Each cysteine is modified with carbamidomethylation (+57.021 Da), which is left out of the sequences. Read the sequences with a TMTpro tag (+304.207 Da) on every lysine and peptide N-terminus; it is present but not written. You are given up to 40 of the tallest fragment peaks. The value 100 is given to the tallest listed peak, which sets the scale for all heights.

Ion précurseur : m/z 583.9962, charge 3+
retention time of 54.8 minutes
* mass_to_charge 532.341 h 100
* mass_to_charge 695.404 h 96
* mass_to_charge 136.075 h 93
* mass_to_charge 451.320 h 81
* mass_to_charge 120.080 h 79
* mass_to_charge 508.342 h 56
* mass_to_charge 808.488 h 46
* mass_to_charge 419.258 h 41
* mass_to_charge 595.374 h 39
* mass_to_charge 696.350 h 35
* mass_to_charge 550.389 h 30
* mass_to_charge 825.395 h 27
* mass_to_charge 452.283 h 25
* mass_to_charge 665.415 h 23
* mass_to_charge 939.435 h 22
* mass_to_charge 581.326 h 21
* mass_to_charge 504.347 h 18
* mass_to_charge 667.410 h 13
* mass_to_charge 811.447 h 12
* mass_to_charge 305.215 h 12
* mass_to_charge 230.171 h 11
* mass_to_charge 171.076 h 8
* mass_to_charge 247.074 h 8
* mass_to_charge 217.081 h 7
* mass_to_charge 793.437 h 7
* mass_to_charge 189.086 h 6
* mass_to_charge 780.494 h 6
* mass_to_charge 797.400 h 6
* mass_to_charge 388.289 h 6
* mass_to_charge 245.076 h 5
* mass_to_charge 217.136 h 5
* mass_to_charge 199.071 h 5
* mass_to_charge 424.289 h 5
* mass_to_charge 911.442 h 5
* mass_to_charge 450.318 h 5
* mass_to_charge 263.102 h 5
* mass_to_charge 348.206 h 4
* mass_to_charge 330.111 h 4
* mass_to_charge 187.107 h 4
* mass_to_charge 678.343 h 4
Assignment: NIYLMDTSGK
Confidence in the match: confident
Competing matches: nothing close
Modifications: only the fixed ones
Elemental formula: C65[13C]14H130N14[15N]4O23S
Precursor mass error: +2.3 ppm
Share of listed intensity explained: 66%
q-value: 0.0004
From protein: Replication protein A 70 kDa DNA-binding subunit (RPA1, P27694)
Measured neutral mass: 1748.967 Da
Order taken from the database: D6-T7
Fragment annotation: 136.08 -> imm Y; 171.08 -> TS-H2O internal; 189.09 -> TS internal; 199.07 -> DT-H2O internal; 217.08 -> DT internal; 247.07 -> MD internal; 305.22 -> tag ion; 419.26 -> b1; 451.32 -> y1; 504.35 -> a2; 508.34 -> y2; 532.34 -> b2; 595.37 -> y3; 667.41 -> a3; 695.40 -> b3; 780.49 -> a4; 793.44 -> y5-H2O; 808.49 -> b4; 811.45 -> y5

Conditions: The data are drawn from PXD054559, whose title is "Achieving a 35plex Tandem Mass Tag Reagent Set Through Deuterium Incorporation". The sample was sourced from Homo sapiens. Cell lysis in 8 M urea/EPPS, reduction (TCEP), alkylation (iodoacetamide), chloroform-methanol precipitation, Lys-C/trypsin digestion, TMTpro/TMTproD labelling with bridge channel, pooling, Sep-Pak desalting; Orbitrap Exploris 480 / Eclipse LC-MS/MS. Recorded for this sample: material: cells. Proteolysis was carried out with trypsin. Note that fragmentation was by HCD.